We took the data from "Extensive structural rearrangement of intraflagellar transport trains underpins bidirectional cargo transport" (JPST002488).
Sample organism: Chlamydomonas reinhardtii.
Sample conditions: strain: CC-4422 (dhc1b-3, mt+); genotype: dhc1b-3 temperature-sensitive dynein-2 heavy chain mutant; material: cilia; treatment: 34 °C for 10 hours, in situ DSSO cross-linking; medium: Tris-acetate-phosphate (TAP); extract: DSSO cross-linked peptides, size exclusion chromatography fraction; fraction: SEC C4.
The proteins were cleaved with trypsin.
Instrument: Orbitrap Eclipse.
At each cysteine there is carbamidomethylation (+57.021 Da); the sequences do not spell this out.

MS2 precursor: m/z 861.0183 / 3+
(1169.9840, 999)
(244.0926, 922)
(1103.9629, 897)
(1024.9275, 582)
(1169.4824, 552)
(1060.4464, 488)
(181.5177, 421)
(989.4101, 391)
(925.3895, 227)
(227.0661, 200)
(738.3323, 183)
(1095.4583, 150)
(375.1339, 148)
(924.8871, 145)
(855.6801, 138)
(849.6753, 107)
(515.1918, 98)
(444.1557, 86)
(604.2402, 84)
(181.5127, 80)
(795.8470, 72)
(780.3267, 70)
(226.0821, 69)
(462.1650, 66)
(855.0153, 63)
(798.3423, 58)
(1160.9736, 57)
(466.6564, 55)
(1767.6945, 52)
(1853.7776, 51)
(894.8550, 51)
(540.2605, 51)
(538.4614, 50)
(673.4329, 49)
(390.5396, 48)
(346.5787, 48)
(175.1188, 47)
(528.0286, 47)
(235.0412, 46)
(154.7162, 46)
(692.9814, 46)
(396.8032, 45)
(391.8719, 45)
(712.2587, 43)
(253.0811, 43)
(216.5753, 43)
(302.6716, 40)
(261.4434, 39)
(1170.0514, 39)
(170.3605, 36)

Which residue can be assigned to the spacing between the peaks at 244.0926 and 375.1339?
They sit 131.0413 apart, and that matches methionine (M) (residue mass 131.0405).

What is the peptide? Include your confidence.
DQMSAAEEEDYERQTEESMFR (secure)

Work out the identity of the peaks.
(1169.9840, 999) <y19^2+ iso1>
(244.0926, 922) <b2>
(1103.9629, 897) <y18^2+>
(1024.9275, 582) <y16^2+>
(1169.4824, 552) <y19^2+>
(1060.4464, 488) <y17^2+>
(181.5177, 421) <unassigned>
(989.4101, 391) <y15^2+>
(925.3895, 227) <y14^2+ iso1>
(227.0661, 200) <b2-NH3>
(738.3323, 183) <y11^2+>
(1095.4583, 150) <y18-NH3^2+>
(375.1339, 148) <b3>
(924.8871, 145) <y14^2+>
(855.6801, 138) <unassigned>
(849.6753, 107) <unassigned>
(515.1918, 98) <b5-H2O>
(444.1557, 86) <b4-H2O>
(604.2402, 84) <b6>
(181.5127, 80) <unassigned>
(795.8470, 72) <y12^2+>
(780.3267, 70) <y6-H2O>
(226.0821, 69) <b2-H2O>
(462.1650, 66) <b4>
(855.0153, 63) <precursor-H2O^3+>
(798.3423, 58) <y6>
(1160.9736, 57) <y19-NH3^2+>
(466.6564, 55) <unassigned>
(1767.6945, 52) <unassigned>
(1853.7776, 51) <unassigned>
(894.8550, 51) <unassigned>
(540.2605, 51) <y4>
(538.4614, 50) <unassigned>
(673.4329, 49) <unassigned>
(390.5396, 48) <unassigned>
(346.5787, 48) <unassigned>
(175.1188, 47) <y1>
(528.0286, 47) <unassigned>
(235.0412, 46) <unassigned>
(154.7162, 46) <unassigned>
(692.9814, 46) <unassigned>
(396.8032, 45) <unassigned>
(391.8719, 45) <unassigned>
(712.2587, 43) <unassigned>
(253.0811, 43) <unassigned>
(216.5753, 43) <unassigned>
(302.6716, 40) <unassigned>
(261.4434, 39) <unassigned>
(1170.0514, 39) <unassigned>
(170.3605, 36) <unassigned>

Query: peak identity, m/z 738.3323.
Ion: y11^2+. m/z: 738.3323. Corresponds to the last 11 residues (YERQTEESMFR), charge 2+.